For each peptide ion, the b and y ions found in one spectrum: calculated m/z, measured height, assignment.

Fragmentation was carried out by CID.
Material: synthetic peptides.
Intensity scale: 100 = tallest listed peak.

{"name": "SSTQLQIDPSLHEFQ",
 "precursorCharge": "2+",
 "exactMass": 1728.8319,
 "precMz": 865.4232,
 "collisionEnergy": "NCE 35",
 "mz": [276.119,294.145,404.178,423.187,429.211,517.262,543.267,560.246,607.296,645.320,654.333,663.838,673.330,718.854,727.867,758.404,760.362,778.391,792.389,857.415,873.431,970.484,972.442,1057.516,1085.526,1170.600,1213.585,1307.659,1326.669,1436.702,1454.727,1555.775,1583.770],
 "intensity": [0.15,1.98,2.46,0.84,0.07,12.19,0.27,10.82,0.20,12.56,1.00,1.01,4.32,5.72,7.35,34.16,8.20,17.22,29.10,51.95,5.19,0.81,100.00,2.38,47.56,6.16,28.47,2.67,14.94,5.19,0.75,0.12,12.23],
 "ann": ["b3","y2","b4","y3","y7^2","b5","y9^2","y4","y10^2","b6","b12^2","y11^2","y5","b13^2","y12^2","b7","y6","y13^2","b14^2","y7","b8","b9","y8","b10","y9","b11","y10","b12","y11","b13","y12","y13","b14"]}

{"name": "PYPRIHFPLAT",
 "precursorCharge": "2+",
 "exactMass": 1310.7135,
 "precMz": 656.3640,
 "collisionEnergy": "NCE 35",
 "mz": [191.103,261.123,304.187,314.184,343.187,358.176,399.729,401.239,456.248,477.780,504.774,514.277,526.306,548.308,561.316,596.835,607.838,627.361,685.367,764.420,798.451,911.489,954.552,1008.541,1051.605,1121.625,1192.663,1214.668],
 "intensity": [0.12,3.63,0.40,0.22,0.04,1.26,0.21,21.09,8.10,0.23,13.60,1.90,22.63,16.93,46.78,100.00,2.40,4.38,2.08,25.32,1.00,59.38,0.63,0.22,23.36,0.80,0.35,0.41],
 "ann": ["y2","b2","y3","b5^2","y6^2","b3","y7^2","y4","b7^2","y8^2","b8^2","b4","y9^2","y5","b9^2","b10^2","y10^2","b5","y6","b6","y7","b7","y8","b8","y9","b9","b10","y10"]}

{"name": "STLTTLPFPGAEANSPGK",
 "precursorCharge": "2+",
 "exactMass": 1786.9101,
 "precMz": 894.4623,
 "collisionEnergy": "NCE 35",
 "mz": [301.187,302.171,388.219,403.219,464.230,502.262,504.266,573.299,586.291,617.350,642.833,693.357,702.342,714.403,743.880,773.379,800.422,830.400,861.472,927.453,958.524,1015.546,1074.521,1086.583,1171.574,1215.626,1284.658,1286.663,1385.706,1400.706,1486.754,1487.738,1584.790,1599.838,1641.812],
 "intensity": [1.00,0.27,0.62,0.78,0.05,0.67,0.72,1.17,1.49,10.78,1.68,0.45,1.07,0.27,2.39,0.37,2.22,0.76,2.64,13.48,0.09,0.33,1.64,0.66,100.00,0.63,6.73,0.52,2.61,0.70,0.42,2.75,0.05,0.09,0.22],
 "ann": ["y3","b3","y4","b4","y10^2","y5","b5","y6","y12^2","b6","y13^2","y14^2","y7","b7","y15^2","y8","y16^2","y9","b8","y10","b9","b10","y11","b11","y12","b12","y13","b13","y14","b14","y15","b15","b16","y16","b17"]}